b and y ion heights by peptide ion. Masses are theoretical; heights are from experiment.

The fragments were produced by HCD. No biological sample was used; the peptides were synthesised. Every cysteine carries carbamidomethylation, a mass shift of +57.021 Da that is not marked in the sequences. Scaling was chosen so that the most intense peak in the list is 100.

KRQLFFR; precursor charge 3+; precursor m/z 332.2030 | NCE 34
143.1053	6	b2++
161.5973	1	y2++
175.1190	73	y1
207.1346	4	b3++
235.1315	4	y3++
263.6766	2	b4++
285.2033	9	b2
291.6736	1	y4++
322.1874	100	y2
337.2108	1	b5++
413.2619	4	b3
433.7534	36	y6++
469.2558	56	y3
526.3460	1	b4
582.3398	6	y4
673.4144	1	b5
710.3984	4	y5

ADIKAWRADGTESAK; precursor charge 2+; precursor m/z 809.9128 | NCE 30
147.1128	20	y1
187.0713	4	b2
218.1499	13	y2
305.1819	26	y3
434.2245	6	y4
499.2875	6	b5
592.2937	24	y6
593.3042	13	b11++
657.8255	7	b12++
660.3387	16	y12++
701.3415	15	b13++
716.8808	100	y13++
736.8600	8	b14++
774.3943	8	y14++
778.3577	5	y8
841.4679	8	b7
934.4589	5	y9
1027.5320	23	b9
1120.5382	12	y10
1191.5753	22	y11
1314.6437	15	b12
1319.6703	7	y12
1472.7129	5	b14

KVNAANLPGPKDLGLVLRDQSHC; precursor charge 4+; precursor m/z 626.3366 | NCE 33
179.0485	100	y1
228.1707	2	b2
316.1074	4	y2
342.2136	2	b3
403.1394	1	y3
531.1980	2	y4
546.6191	2	y14+++
597.9772	8	y16+++
635.6719	1	y17+++
649.3377	2	y11++
697.3652	3	y19+++
700.7357	1	b20+++
706.8512	2	y12++
711.4148	3	b7
721.0443	2	y20+++
729.7463	2	b21+++
759.0586	6	y21+++
792.0814	4	y22+++
819.4250	4	y14++
847.9358	4	y15++
896.4622	23	y16++
915.4101	3	y7
953.0042	2	y17++
1010.0256	2	y18++
1014.4785	1	y8
1297.6681	2	y11

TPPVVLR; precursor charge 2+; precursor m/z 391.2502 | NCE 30
175.1190	9	y1
199.1077	12	b2
288.2030	2	y2
292.2000	15	y5++
296.1605	1	b3
340.7263	36	y6++
387.2714	8	y3
486.3398	8	y4
583.3926	100	y5
680.4454	3	y6

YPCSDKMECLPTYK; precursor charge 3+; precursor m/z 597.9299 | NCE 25
147.1128	13	y1
254.6419	2	y4++
261.1234	16	b2
310.1761	7	y2
411.2238	1	y3
421.1540	7	b3
441.6779	3	b7++
506.1992	7	b8++
508.2766	29	y4
521.2408	4	y8++
585.2883	5	y9++
586.2145	6	b9++
621.3607	7	y5
623.2130	4	b5
642.7565	5	b10++
642.8018	2	y10++
686.3178	28	y11++
741.8067	6	b12++
751.3079	7	b6
766.3331	100	y12++
781.3913	16	y6
814.8595	80	y13++
823.3384	3	b13++
882.3484	2	b7
910.4339	10	y7
1041.4744	5	y8
1169.5693	1	y9
1171.4216	1	b9
1284.5057	1	b10

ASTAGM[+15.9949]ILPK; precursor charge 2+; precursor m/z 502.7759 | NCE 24
147.1128	6	y1
159.0764	19	b2
244.1656	83	y2
260.1241	6	b3
331.1612	5	b4
337.6989	1	y6++
357.2496	12	y3
373.2175	11	y7++
423.7413	59	y8++
467.2573	10	y9++
470.3337	5	y4
535.2181	2	b6
617.3691	8	y5
648.3021	6	b7
674.3906	100	y6
745.4277	74	y7
761.3862	11	b8
846.4753	45	y8
858.4390	3	b9
933.5074	4	y9

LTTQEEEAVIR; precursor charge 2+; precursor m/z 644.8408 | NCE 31
175.1190	27	y1
215.1390	37	b2
288.2030	20	y2
387.2714	12	y3
444.2453	3	b4
458.3085	22	y4
487.2511	8	y8++
537.7749	14	y9++
573.2878	4	b5
587.3511	26	y5
702.3304	4	b6
716.3937	58	y6
845.4363	100	y7
973.4949	42	y8
1074.5426	56	y9
1175.5902	11	y10

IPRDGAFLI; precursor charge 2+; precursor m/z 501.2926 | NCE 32
132.1019	23	y1
211.1441	1	b2
245.1860	14	y2
305.6690	1	b6++
367.2452	1	b3
379.2032	2	b7++
444.7505	1	y8++
482.2722	2	b4
539.2936	1	b5
610.3307	18	b6
757.3992	100	b7
791.4410	2	y7
870.4832	26	b8
888.4938	12	y8

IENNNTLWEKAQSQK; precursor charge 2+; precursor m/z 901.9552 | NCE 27
147.1128	24	y1
243.1339	30	b2
275.1714	11	y2
357.1768	13	b3
362.2034	59	y3
471.2198	9	b4
490.2620	34	y4
561.2991	57	y5
585.2627	10	b5
666.8489	9	y11++
686.3104	12	b6
689.3940	49	y6
723.8704	20	y12++
780.8919	100	y13++
799.3945	13	b7
818.4366	48	y7
828.9025	6	b14++
845.4132	38	y14++
985.4738	7	b8
1004.5160	95	y8
1114.5164	8	b9
1117.6000	48	y9
1218.6477	36	y10
1242.6113	6	b10
1313.6484	17	b11
1332.6907	15	y11
1441.7070	18	b12
1446.7335	7	y12
1528.7390	8	b13
1560.7765	9	y13
1656.7976	6	b14

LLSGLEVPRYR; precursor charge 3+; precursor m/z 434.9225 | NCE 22
175.1190	1	y1
227.1754	8	b2
296.1717	1	y4++
314.2074	1	b3
338.1823	1	y2
345.7059	1	y5++
371.2289	1	b4
410.2272	2	y6++
466.7693	2	y7++
495.2800	5	y8++
538.7960	100	y9++
591.3362	1	y4
595.3380	14	y10++
690.4045	1	y5
819.4471	1	y6

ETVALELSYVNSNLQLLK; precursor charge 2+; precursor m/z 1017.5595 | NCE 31
147.1128	23	y1
231.0975	25	b2
260.1969	31	y2
330.1660	57	b3
373.2809	19	y3
401.2031	67	b4
501.3395	37	y4
514.2871	31	b5
614.4236	19	y5
643.3297	26	b6
728.4665	17	y6
815.4985	27	y7
929.5414	91	y8
1028.6099	76	y9
1191.6732	58	y10
1278.7052	100	y11
1391.7893	51	y12
1520.8319	37	y13
1633.9159	13	y14
1704.9530	5	y15

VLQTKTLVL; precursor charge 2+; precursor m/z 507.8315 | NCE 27
132.1019	65	y1
213.1598	80	b2
231.1703	30	y2
336.2080	4	b6++
341.2183	18	b3
392.7500	40	b7++
401.7553	13	y7++
458.2973	10	y8++
570.3610	6	b5
573.3970	13	y5
671.4086	56	b6
674.4447	51	y6
784.4927	98	b7
802.5033	100	y7
883.5612	39	b8
915.5873	14	y8

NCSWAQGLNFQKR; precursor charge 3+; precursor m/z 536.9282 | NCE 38
175.1190	49	y1
275.0808	35	b2
289.6741	2	y4++
303.2139	14	y2
346.6956	8	y5++
362.1129	5	b3
403.2376	2	y6++
431.2725	17	y3
431.7483	19	y7++
495.7776	10	y8++
531.2961	23	y9++
578.3409	32	y4
624.3358	5	y10++
667.8518	2	y11++
692.3839	69	y5
805.4679	20	y6
862.4894	100	y7
990.5479	36	y8
1061.5851	45	y9